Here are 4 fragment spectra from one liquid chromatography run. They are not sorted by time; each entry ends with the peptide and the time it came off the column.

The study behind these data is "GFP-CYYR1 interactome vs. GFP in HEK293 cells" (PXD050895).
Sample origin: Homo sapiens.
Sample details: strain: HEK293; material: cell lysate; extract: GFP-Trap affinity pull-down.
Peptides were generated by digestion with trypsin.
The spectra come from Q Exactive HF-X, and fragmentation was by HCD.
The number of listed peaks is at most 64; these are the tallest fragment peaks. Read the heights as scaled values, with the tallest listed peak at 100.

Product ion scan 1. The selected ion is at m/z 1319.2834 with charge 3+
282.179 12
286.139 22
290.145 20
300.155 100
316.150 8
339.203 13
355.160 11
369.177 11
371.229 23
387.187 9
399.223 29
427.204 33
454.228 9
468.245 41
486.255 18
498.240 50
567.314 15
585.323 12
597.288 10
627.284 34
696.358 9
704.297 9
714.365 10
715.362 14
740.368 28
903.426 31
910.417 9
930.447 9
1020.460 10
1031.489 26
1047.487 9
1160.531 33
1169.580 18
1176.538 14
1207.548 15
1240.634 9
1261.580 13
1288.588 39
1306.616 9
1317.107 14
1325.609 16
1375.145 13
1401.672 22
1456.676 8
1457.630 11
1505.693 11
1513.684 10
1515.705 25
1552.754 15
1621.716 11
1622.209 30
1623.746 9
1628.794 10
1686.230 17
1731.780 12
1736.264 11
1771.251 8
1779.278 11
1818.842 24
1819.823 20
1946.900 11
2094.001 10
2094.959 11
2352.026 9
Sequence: LGEVSVESENYVQAVEEFQSCLNLQEQYLEAHDR
Match probability: 0.99
Peak labels: 286.14 -> internal GEV; 290.15 -> y(2); 300.16 -> b(3); 316.15 -> internal EVS; 371.23 -> a(4); 399.22 -> b(4); 427.20 -> y(3); 468.25 -> b(5)-H2O; 486.26 -> b(5); 498.24 -> y(4); 567.31 -> b(6)-H2O; 585.32 -> b(6); 627.28 -> y(5); 696.36 -> b(7)-H2O; 714.37 -> b(7); 740.37 -> y(6); 903.43 -> y(7); 930.45 -> b(9); 1031.49 -> y(8); 1047.49 -> y(17)++; 1160.53 -> y(9); 1176.54 -> y(19)++; 1207.55 -> b(11); 1261.58 -> y(21)++; 1288.59 -> y(10); 1306.62 -> b(12); 1317.11 -> y(22)-NH3++; 1325.61 -> y(22)++; 1375.15 -> y(23)++; 1401.67 -> y(11); 1456.68 -> y(24)++; 1513.68 -> y(25)++; 1515.71 -> y(12); 1628.79 -> y(13); 1818.84 -> y(15); 1819.82 -> y(31)-H2O++; 1946.90 -> y(16)
Recorded at 105.3 min

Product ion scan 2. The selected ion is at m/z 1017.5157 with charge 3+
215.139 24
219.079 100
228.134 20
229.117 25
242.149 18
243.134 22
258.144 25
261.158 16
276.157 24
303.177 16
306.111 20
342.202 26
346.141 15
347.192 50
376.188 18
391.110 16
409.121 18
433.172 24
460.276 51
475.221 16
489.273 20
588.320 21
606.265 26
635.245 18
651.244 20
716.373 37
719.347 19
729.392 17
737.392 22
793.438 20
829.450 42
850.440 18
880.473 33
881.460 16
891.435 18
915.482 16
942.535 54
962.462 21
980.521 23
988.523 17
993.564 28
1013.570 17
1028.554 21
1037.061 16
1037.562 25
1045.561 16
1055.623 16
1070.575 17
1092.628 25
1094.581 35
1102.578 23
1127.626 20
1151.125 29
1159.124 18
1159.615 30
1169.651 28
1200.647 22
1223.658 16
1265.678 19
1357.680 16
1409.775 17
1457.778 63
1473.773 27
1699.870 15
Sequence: M[Oxidation]ASCLEVLDLFLNQPHMVLSSFVLAEK
Match probability: 0.99
Peak labels: 215.14 -> internal LE-CO; 219.08 -> b(2); 228.13 -> internal LN; 229.12 -> internal EV; 243.13 -> internal LE; 258.14 -> y(2)-H2O; 261.16 -> internal LF; 276.16 -> y(2); 306.11 -> b(3); 342.20 -> internal LEV; 346.14 -> internal CLE; 347.19 -> y(3); 376.19 -> internal DLF; 391.11 -> b(4)-H2O; 409.12 -> b(4); 433.17 -> internal SCLE; 460.28 -> y(4); 651.24 -> b(6); 729.39 -> y(13)++; 793.44 -> y(7); 850.44 -> y(15)++; 880.47 -> y(8); 980.52 -> y(17)++; 993.56 -> y(9); 1028.55 -> y(18)-NH3++; 1037.06 -> y(18)++; 1037.56 -> y(18)++ iso1; 1092.63 -> y(10); 1094.58 -> y(19)++; 1151.13 -> y(20)++; 1200.65 -> y(21)++; 1223.66 -> y(11); 1457.78 -> y(13); 1699.87 -> y(15)
Recorded at 105.7 min

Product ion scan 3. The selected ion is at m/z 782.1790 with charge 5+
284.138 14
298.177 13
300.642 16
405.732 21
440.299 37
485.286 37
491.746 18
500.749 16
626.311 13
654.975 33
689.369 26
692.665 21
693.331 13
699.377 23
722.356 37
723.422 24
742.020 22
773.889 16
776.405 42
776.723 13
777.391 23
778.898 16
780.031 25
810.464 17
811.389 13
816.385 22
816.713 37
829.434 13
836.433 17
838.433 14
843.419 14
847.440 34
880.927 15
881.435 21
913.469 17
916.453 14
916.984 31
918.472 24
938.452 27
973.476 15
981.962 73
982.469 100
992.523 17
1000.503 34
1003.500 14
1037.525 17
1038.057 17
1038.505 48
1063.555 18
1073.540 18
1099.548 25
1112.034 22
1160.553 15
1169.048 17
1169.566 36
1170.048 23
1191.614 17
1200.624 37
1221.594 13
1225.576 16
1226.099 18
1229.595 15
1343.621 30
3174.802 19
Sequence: LRGLPWSCSVEDVQNFLSDCTIHDGAAGVHFIYTR
Match probability: 0.99
Peak labels: 284.14 -> internal PW; 405.73 -> b(7)++; 440.30 -> b(4); 491.75 -> b(9)-H2O++; 500.75 -> b(9)++; 654.98 -> y(18)+++; 692.67 -> y(19)+++; 699.38 -> y(5); 722.36 -> y(13)++; 723.42 -> b(6); 778.90 -> y(14)++; 810.46 -> b(7); 829.43 -> y(15)++; 836.43 -> y(6); 880.93 -> y(16)++; 881.44 -> y(16)++ iso1; 913.47 -> b(8); 916.45 -> b(16)++; 918.47 -> y(7)-NH3; 938.45 -> y(17)++; 981.96 -> y(18)++; 982.47 -> b(9)-H2O; 992.52 -> y(8); 1000.50 -> b(9); 1038.51 -> y(19)++; 1063.56 -> y(9); 1099.55 -> b(10); 1112.03 -> y(20)++; 1160.55 -> y(21)-NH3++; 1169.05 -> y(21)++; 1191.61 -> y(11); 1343.62 -> b(12)
Recorded at 95.4 min

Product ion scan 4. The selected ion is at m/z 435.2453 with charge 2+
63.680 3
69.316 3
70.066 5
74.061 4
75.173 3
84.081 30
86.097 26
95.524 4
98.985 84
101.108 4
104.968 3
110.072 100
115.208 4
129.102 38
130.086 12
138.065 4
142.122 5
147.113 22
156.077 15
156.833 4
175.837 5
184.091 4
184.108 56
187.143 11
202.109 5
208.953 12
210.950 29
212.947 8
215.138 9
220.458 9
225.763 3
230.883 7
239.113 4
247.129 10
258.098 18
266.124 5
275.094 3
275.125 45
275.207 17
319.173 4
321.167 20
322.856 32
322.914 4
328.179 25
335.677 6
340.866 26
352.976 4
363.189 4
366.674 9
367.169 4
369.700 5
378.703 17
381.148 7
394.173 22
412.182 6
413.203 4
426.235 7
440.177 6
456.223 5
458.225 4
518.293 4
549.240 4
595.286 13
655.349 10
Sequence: LTHQDKK
Match probability: 0.98
Peak labels: 74.06 -> imm. T; 84.08 -> imm. K-NH3; 86.10 -> imm. L/I; 101.11 -> imm. K; 110.07 -> imm. H; 129.10 -> y(1)-H2O; 130.09 -> y(1)-NH3; 147.11 -> y(1); 187.14 -> a(2); 215.14 -> b(2); 275.21 -> y(2); 319.17 -> y(5)-H2O++; 328.18 -> y(5)++; 367.17 -> internal THQ; 369.70 -> y(6)-H2O++; 378.70 -> y(6)++; 381.15 -> internal HQD; 426.24 -> p-H2O++; 518.29 -> y(4); 595.29 -> b(5); 655.35 -> y(5)
Recorded at 14.5 min